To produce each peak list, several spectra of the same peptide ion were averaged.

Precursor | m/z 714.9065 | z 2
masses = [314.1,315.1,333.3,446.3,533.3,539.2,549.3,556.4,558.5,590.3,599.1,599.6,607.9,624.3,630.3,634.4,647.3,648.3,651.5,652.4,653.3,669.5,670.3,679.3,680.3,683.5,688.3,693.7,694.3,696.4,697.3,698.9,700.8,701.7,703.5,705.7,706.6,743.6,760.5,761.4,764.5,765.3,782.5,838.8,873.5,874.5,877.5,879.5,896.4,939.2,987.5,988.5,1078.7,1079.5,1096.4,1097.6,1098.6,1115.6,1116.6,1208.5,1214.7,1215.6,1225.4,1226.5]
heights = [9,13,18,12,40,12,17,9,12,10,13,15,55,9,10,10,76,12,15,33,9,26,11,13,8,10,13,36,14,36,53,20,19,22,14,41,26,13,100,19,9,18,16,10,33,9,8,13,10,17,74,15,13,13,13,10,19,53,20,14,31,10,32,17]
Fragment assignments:
* 333.3 = y_3 +EGK
* 446.3 = y_4 +L
* 533.3 = y_5 +S
* 647.3 = y_6 +N
* 760.5 = y_7 +L
* 873.5 = y_8 +L
* 987.5 = y_9 +N
* 1115.6 = y_10 +Q
* 558.5 = y_10(2+)
* 1214.7 = y_11 +V
* 607.9 = y_11(2+)
* 314.1 = b_3 +TLV
* 556.4 = b_5 +QN
* 669.5 = b_6 +L
* 782.5 = b_7 +L
* 896.4 = b_8 +N
* 630.3 = y_6-NH3
* 1098.6 = y_10-NH3
* 539.2 = b_5-NH3
* 652.4 = b_6-NH3
* 764.5 = b_7-H2O
* 879.5 = b_8-NH3
* 1078.7 = b_10-H2O
* 705.7 = p-H2O(2+)
* 648.3 = y_6 isotope
* 653.3 = b_6-NH3 isotope
* 761.4 = y_7 isotope
* 874.5 = y_8 isotope
* 988.5 = y_9 isotope
* 1116.6 = y_10 isotope
* 1215.6 = y_11 isotope
ID: TLVQNLLNSLEGK
P(correct): 99%
Close rivals: nothing close
PTMs: none; Chemical formula: C62H109N17O21; Theoretical neutral mass: 1427.7984 Da; Matched intensity: 59%; Backbone bonds with an ion: 9 of 12; From protein: Structural maintenance of chromosomes protein 4 (cut3, P41004); Location: 373-385; Stretches of unproven order: T1-L2, E11-K13

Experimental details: Sample from Schizosaccharomyces pombe. Acquired with CID fragmentation. Fragment tolerance: 0.5 m/z.